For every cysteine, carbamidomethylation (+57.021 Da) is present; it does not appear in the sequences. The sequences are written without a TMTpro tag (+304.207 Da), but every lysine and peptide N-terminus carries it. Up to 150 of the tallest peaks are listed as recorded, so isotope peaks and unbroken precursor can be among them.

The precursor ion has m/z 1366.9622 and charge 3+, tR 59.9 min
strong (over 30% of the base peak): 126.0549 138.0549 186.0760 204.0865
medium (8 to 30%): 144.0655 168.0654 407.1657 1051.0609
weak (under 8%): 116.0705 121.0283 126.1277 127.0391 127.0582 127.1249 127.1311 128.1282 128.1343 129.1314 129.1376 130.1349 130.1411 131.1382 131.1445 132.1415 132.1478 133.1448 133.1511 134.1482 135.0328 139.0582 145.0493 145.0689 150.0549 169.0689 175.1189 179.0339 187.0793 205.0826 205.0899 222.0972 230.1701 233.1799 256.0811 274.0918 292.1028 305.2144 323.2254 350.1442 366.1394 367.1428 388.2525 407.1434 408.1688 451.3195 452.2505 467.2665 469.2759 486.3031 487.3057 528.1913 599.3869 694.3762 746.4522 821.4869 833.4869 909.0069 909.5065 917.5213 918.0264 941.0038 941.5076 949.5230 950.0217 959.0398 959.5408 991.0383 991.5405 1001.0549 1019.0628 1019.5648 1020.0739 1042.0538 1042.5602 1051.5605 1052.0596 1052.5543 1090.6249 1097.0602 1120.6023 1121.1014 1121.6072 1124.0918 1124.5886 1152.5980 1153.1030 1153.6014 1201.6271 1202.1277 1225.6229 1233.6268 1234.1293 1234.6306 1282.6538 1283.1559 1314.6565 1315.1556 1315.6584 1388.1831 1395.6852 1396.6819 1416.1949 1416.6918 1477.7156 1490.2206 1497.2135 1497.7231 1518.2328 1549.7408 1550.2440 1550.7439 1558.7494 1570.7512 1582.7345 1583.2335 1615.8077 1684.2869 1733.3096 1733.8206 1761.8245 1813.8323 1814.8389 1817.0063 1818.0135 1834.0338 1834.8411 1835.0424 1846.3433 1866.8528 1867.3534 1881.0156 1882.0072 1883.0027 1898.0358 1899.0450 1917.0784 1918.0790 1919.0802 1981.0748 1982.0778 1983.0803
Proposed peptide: M(+15.99)IENGSLSFLPTLR plus an N-glycan near 2200 Da; its composition is open, taking the precursor as the M+1 isotope peak [90%]
Precursor neutral mass: 4097.865 Da
Peak labels:
y1: 175.1189
y4: 486.3031
y5: 599.3869
y10: 1090.6249
b8: 1152.5980
a8: 1124.5886
ox HexNAc fragment: 138.0549
ox HexNAc fragment: 144.0655
ox HexNAc-2H2O: 168.0654
ox HexNAc-H2O: 186.0760
ox HexNAc: 204.0865
ox HexHexNAc: 366.1394
ox Hex2HexNAc: 528.1913
Y1 2+: 1051.0609
Y1+Fuc 2+: 1124.0918
Y3 2+: 1233.6268
Y4 2+: 1314.6565
cleaved tag: 305.2144
reporter ion: 126.1277
reporter ion: 127.1249
reporter ion: 127.1311
reporter ion: 128.1282
reporter ion: 128.1343
reporter ion: 129.1314
reporter ion: 129.1376
reporter ion: 130.1349
reporter ion: 130.1411
reporter ion: 131.1382
reporter ion: 131.1445
reporter ion: 132.1415
reporter ion: 132.1478
reporter ion: 133.1448
reporter ion: 133.1511
reporter ion: 134.1482
ox HexNAc fragment 13C: 139.0582
ox HexNAc fragment 13C: 145.0689
ox HexNAc-2H2O 13C: 169.0689
ox HexNAc-H2O 13C: 187.0793
ox HexNAc 13C: 205.0899
ox HexHexNAc 13C: 367.1428
y4 13C: 487.3057
Y1 2+ 13C: 1051.5605
Y1 2+ 13C2: 1052.0596
Y1 2+ 13C3: 1052.5543
b8 13C: 1153.6014
Y3 2+ 13C: 1234.1293
Y3 2+ 13C2: 1234.6306
Y4 2+ 13C: 1315.1556
Y4 2+ 13C2: 1315.6584

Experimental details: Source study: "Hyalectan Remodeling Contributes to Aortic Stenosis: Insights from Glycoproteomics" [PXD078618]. Sample species: Homo sapiens. Sample conditions: material: aortic valve leaflet; extract: guanidine HCl extract, glycopeptide enriched (HILIC-Z); multiplexed groups: control valve, noncalcified and calcified regions of diseased valve, pooled reference. The proteins had been digested by trypsin. Instrument: Orbitrap Ascend, HCD.